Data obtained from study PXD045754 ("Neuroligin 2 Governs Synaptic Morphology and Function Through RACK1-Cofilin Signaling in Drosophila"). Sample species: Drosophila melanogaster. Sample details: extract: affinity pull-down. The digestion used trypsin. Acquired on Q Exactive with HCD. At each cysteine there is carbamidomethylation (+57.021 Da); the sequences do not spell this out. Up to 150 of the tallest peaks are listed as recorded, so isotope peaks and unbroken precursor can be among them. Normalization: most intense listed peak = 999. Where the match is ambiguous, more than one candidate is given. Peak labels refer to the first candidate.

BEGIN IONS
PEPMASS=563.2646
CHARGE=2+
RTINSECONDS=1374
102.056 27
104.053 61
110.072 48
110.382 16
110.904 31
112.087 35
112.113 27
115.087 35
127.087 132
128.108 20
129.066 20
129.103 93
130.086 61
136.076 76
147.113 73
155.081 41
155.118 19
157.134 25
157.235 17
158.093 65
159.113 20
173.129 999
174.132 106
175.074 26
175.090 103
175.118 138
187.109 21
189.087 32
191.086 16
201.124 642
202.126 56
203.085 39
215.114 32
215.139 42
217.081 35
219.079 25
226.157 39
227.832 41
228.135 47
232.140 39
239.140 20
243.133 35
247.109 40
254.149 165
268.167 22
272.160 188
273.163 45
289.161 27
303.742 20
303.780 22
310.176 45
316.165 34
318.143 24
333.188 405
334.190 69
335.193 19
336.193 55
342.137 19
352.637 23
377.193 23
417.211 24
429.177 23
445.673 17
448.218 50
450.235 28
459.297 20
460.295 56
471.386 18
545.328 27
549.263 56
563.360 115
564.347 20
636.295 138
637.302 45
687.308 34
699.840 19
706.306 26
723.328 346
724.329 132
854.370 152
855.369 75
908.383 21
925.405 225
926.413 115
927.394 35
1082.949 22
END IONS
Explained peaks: 173.129 [a2]; 201.124 [b2]; 333.188 [y3]; 723.328 [y7]; 925.405 [y9]; 272.160 [b3]; 254.149 [b3-H2O]; 854.370 [y8]; 636.295 [y6]; 175.118 [y1]; 724.329 [y7 isotope]; 926.413 [y9 isotope]; 174.132 [a2 isotope]; 175.090 [internal-AM-CO]; 855.369 [y8 isotope]; 334.190 [y3 isotope]; 158.093 [y1-NH3]; 104.053 [immonium M]; 202.126 [b2 isotope]; 549.263 [y5]; 448.218 [y4]; 637.302 [y6 isotope]; 273.163 [b3 isotope]; 232.140 [y2]; 203.085 [internal-AM]; 112.087 [immonium R-NH3]; 217.081 [internal-TD]; 316.165 [y3-NH3]; 189.087 [internal-ST]; 215.114 [y2-NH3]; 706.306 [y7-NH3]; 219.079 [internal-MS]; 908.383 [y9-NH3]; 335.193 [y3 2nd isotope]; 191.086 [internal-MS-CO]
Rank 1: SLAMSSTDTGR, 0.99
PTMs: none
Molecular formula: C43H76N14O19S
Mass error: +1.3 ppm
Explained intensity: 72%
Bond coverage: 9 of 10
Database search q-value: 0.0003
Protein: Karst, isoform E (kst, A8JNJ6)
Protein positions: 2531-2541
Measured neutral mass: 1124.515 Da
Order taken from the database: S1-L2